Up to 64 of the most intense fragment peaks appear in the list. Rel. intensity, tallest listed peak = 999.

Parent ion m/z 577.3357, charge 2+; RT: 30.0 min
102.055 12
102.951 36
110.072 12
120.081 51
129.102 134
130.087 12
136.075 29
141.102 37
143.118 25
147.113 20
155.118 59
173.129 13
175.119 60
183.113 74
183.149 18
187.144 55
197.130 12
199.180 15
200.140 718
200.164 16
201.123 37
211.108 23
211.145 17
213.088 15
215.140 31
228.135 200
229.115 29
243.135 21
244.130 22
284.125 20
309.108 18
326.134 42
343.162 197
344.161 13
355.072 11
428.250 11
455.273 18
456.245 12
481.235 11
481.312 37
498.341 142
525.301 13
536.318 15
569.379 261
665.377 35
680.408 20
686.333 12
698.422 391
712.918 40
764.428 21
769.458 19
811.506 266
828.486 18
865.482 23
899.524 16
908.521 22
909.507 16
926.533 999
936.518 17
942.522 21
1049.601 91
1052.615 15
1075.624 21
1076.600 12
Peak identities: y1 +R (175.119); y4 +PII (498.341); y5 +A (569.379); y6 +E (698.422); y7 +I (811.506); y8 +D (926.533); b2 +NI (228.135); b3 +D (343.162); b4 +I (456.245); y4-NH3 (481.312); y6-H2O (680.408); y8-H2O (908.521); y8-NH3 (909.507); b2-NH3 (211.108); b3-NH3 (326.134); a2 (200.140); a4 (428.250); internal PI-CO (183.149); internal PI (211.145); internal IE-CO (215.140); internal IE (243.135); immonium E (102.055)
Candidates:
- NIDIEAPIIR, probability 99%
PTMs: none
Molecular formula: C51H88N14O16
Calculated monoisotopic mass: 1152.6503 Da
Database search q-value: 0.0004
Measured neutral mass: 1152.657 Da

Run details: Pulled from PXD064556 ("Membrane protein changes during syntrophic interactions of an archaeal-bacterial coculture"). Species in the dataset: Nitratidesulfovibrio vulgaris str. Hildenborough and Methanococcus maripaludis S2. The sample: treatment: monoculture; material: whole cells; medium: CCMA medium, anaerobic, 37 °C; time: stationary phase. The sample was digested using trypsin. Acquired on Orbitrap Exploris 480 with HCD.